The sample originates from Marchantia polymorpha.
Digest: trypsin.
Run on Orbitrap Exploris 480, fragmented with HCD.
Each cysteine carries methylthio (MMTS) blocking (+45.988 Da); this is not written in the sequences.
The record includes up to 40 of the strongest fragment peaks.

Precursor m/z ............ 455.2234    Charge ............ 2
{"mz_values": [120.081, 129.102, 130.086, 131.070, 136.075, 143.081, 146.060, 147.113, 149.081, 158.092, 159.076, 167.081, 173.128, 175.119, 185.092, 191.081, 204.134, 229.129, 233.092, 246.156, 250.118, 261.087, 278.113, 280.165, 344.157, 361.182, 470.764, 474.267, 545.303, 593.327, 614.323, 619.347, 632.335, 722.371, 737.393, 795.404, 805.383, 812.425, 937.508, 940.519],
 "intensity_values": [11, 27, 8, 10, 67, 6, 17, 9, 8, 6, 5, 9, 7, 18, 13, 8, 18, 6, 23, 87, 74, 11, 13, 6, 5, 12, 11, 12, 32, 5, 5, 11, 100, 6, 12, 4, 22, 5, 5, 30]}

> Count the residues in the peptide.
Residue count: 8.

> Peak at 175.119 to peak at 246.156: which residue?
Here the gap is 71.037, a match for alanine (A) with its residue mass of 71.037.

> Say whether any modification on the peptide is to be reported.
No, none.

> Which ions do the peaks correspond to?
175.119 y1 +R, 246.156 y2 +A, 361.182 y3 +D, 474.267 y4 +L, 545.303 y5 +A, 632.335 y6 +S, 795.404 y7 +Y, 278.113 b2 +NY, 158.092 y1-17, 229.129 y2-17, 344.157 y3-17, 614.323 y6-18, 261.087 b2-17, 250.118 a2, 159.076 int. SA, 136.075 immonium Y

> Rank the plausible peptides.
1. NYSALDAR (99%)

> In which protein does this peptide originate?
Exocyst complex component (Mp_1g07700, A0AAF6AMN4), residues 747 to 754 (shared; other genes: 1).